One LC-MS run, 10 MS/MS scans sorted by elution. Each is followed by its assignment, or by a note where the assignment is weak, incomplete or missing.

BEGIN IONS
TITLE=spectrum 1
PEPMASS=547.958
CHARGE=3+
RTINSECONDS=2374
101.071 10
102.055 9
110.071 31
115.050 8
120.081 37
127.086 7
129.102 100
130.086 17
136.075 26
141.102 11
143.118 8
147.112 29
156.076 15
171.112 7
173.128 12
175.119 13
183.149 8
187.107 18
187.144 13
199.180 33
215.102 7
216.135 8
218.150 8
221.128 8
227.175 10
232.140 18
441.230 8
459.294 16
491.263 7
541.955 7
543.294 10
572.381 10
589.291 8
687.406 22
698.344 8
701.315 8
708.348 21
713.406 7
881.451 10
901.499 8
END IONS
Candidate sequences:
1) LLSQDPFHEVK(+114.04)SK, 60%
Matched peaks:
  129.10 y(1)-18
  120.08 immonium F
  199.18 a(2)
  110.07 immonium H
  147.11 y(1)
  708.35 y(11)^2
  130.09 y(1)-17
  101.07 immonium Q
  543.29 y(8)^2
  227.18 b(2)
  102.06 immonium E
  216.14 y(2)-18
  541.96 prec-18^3

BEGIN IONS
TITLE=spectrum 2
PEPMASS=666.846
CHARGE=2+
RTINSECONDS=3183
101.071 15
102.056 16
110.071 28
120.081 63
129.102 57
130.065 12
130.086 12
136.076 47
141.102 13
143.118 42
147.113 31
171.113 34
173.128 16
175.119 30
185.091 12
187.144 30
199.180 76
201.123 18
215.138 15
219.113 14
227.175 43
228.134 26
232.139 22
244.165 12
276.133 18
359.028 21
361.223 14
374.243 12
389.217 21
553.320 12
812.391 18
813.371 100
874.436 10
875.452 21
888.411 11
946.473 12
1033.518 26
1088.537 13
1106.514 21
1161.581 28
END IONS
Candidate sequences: unknown

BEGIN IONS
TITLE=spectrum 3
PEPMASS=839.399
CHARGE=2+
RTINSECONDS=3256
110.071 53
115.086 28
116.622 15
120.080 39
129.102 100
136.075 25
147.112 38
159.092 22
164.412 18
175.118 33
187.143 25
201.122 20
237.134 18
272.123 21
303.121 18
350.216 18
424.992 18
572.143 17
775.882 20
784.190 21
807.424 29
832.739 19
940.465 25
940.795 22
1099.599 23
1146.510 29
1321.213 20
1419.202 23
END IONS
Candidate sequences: no confident match

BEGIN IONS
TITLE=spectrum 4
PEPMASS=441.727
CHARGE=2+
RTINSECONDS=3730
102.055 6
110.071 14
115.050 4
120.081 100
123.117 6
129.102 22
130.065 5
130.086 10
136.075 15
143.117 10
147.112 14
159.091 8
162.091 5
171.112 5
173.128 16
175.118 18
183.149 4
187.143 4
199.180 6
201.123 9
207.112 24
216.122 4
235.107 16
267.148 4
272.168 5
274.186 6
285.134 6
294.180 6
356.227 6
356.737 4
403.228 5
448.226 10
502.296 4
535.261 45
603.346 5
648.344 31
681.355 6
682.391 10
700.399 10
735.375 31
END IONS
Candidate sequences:
1) FSISWSR, 85%
Matched peaks:
  120.08 immonium F
  535.26 y(4)
  648.34 y(5)
  735.38 y(6)
  207.11 a(2)
  175.12 y(1)
  173.13 internal SI-28
  235.11 b(2)
  448.23 y(3)
  201.12 internal SI
  159.09 immonium W

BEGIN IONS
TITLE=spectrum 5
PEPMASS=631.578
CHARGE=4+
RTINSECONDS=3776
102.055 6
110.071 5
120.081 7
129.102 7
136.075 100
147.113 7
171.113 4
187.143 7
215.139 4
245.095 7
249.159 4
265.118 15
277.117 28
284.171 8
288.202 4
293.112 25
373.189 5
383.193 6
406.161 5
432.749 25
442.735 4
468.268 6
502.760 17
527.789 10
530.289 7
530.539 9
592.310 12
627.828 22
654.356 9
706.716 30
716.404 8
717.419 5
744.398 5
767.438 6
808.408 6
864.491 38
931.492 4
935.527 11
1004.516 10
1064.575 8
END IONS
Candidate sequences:
1) (+42.01)-AYEPM(+15.99)K(+114.04)PTKAGLEAPLEQIHK, 70%
2) (+42.01)-AYEPM(+15.99)KPTK(+114.04)AGLEAPLEQIHK, 30%
Matched peaks (first sequence):
  136.08 immonium Y
  864.49 y(7)
  706.72 y(18)^3
  277.12 b(2)
  432.75 y(7)^2
  293.11 internal YE
  265.12 internal YE-28
  935.53 y(8)
  654.36 y(5)
  530.54 y(18)^4 M+1
  284.17 y(2)
  1064.58 y(9)
  530.29 y(18)^4
  245.10 internal PM(+15.99)
  147.11 y(1)
  129.10 y(1)-18
  468.27 y(8)^2
  102.06 immonium E
  767.44 y(6)
  110.07 immonium H
  406.16 b(3)
  171.11 internal GL

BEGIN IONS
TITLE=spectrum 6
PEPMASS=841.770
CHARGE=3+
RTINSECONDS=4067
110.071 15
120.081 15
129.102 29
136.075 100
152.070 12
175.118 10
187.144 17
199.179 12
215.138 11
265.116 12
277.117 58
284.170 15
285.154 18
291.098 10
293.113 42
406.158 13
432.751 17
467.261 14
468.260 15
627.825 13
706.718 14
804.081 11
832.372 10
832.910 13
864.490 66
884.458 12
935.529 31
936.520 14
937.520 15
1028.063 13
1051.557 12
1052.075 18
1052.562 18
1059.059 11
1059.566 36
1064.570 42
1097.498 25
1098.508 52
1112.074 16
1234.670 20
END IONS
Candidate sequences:
1) (+42.01)-AYEPM(+15.99)KPTK(+114.04)AGLEAPLEQIHK, 45%
2) (+42.01)-AYEPM(+15.99)K(+114.04)PTKAGLEAPLEQIHK, 45%
Matched peaks (first sequence):
  136.08 immonium Y
  864.49 y(7)
  277.12 b(2)
  293.11 internal YE
  1064.57 y(9)
  1059.57 y(18)^2
  935.53 y(8)
  129.10 y(1)-18
  1234.67 y(11)
  432.75 y(7)^2
  110.07 immonium H
  284.17 y(2)
  937.52 y(16)^2
  706.72 y(18)^3
  406.16 b(3)
  265.12 internal YE-28
  804.08 y(20)^3

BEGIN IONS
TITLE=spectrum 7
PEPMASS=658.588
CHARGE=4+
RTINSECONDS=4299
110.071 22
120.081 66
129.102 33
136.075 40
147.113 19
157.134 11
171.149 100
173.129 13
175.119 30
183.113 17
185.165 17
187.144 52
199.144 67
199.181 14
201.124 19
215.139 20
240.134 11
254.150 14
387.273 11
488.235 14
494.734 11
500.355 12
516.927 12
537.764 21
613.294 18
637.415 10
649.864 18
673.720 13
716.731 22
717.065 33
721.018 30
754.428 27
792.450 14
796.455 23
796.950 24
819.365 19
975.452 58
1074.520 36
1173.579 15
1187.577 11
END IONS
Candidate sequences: not identified

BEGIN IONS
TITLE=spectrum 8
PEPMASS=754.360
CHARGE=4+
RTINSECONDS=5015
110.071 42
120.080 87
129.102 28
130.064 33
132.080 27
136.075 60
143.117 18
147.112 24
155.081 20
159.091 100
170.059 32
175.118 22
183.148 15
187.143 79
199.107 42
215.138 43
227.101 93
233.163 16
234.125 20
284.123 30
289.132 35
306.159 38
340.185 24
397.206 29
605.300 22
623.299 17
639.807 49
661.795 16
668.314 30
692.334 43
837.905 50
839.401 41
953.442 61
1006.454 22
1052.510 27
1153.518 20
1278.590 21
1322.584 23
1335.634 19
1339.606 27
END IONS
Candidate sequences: unassigned
Some peaks fit a peptide that may have been co-isolated: WFDTNYHYIVPELGPEVNFSYASHK, 4+, precursor 754.11. Ions: y(1) 147.11, y(5) 605.30, y(6) 692.33, y(7) 839.40, y(8) 953.44, y(9) 1052.51, y(12) 1335.63, b(10) 1339.61

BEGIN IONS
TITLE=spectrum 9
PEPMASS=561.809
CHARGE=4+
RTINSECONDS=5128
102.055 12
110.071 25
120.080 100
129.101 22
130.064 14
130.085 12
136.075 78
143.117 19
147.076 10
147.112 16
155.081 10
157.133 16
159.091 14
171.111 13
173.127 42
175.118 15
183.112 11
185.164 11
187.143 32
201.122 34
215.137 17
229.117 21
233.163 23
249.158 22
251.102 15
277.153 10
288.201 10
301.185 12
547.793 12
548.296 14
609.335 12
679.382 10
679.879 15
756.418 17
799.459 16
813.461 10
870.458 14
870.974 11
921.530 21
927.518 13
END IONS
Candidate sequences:
1) LDYLDLYLIHWPVSSKPGK, 40%
2) LDYLDLYIIHWPVSSKPGK, 40%
Matched peaks (first sequence):
  136.08 immonium Y
  201.12 a(2)
  110.07 immonium H
  129.10 y(1)-18
  229.12 b(2)
  756.42 y(13)^2
  147.11 y(1)
  799.46 y(8)
  159.09 immonium W
  301.19 y(3)
  130.09 y(1)-17
  609.34 y(11)-18^2

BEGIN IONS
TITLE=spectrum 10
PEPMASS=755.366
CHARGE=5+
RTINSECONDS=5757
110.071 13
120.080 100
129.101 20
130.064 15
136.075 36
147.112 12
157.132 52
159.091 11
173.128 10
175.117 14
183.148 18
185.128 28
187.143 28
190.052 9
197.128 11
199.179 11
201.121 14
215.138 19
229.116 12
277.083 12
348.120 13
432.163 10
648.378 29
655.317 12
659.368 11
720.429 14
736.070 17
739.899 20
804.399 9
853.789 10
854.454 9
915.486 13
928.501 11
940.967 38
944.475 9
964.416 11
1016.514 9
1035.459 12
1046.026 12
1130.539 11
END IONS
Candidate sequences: unidentified

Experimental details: Origin (species): Arabidopsis thaliana. Arabidopsis seedlings carrying inducible VND7-VP16-GR, vector control, and seiv6 or seiv9 suppressor mutants were treated with dexamethasone or DMSO for 6 h. Ubiquitinated peptides were enriched and profiled to see how VND7 induction changes ubiquitination and how seiv mutations disturb it. Urea lysis, filter-aided trypsin digestion, K-ε-GG immunoaffinity enrichment of ubiquitinated peptides, label-free; EASY-nLC 1200 C18 115 min gradient, Q Exactive Plus, data-dependent TOP15. The sample: material: seedling; treatment: dexamethasone (DEX); dose: 10 uM; time: 6 h; medium: Murashige and Skoog medium; extract: ubiquitin remnant (K-ε-GG) peptide immunoprecipitation. The digestion used trypsin. Mass spectrometer Q Exactive Plus, fragmentation HCD.